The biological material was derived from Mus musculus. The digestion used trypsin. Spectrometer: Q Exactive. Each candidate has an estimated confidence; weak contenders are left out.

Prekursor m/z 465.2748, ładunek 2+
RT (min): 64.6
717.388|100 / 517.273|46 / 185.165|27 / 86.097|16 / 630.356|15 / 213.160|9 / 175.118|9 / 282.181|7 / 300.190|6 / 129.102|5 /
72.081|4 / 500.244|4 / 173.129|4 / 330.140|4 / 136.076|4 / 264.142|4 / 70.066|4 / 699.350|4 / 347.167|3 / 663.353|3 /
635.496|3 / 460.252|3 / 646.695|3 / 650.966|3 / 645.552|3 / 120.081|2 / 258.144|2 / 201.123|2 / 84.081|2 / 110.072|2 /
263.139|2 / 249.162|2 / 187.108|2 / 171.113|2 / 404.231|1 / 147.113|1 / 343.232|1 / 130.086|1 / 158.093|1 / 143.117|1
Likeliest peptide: IVSLGIGDR [99%]
Modified residues: none; Elemental formula: C40H72N12O13; Matched intensity: 84%; Termini: one end was not made by the enzyme; Residues the ladder does not order: I1-V2, G7-D8
Interpreted peaks: 175.118 (y1+ +R); 347.167 (y3+ +GD); 460.252 (y4+ +I); 517.273 (y5+ +G); 630.356 (y6+ +L); 717.388 (y7+ +S); 213.160 (b2+ +IV); 300.190 (b3+ +S); 158.093 (y1-NH3+); 330.140 (y3-NH3+); 500.244 (y5-NH3+); 282.181 (b3-H2O+); 185.165 (a2+); 143.117 (LG-CO internal); 171.113 (LG internal); 173.129 (SL-CO internal); 187.108 (VS internal); 201.123 (SL internal); 258.144 (SLG internal); 72.081 (V immonium); 86.097 (L/I immonium)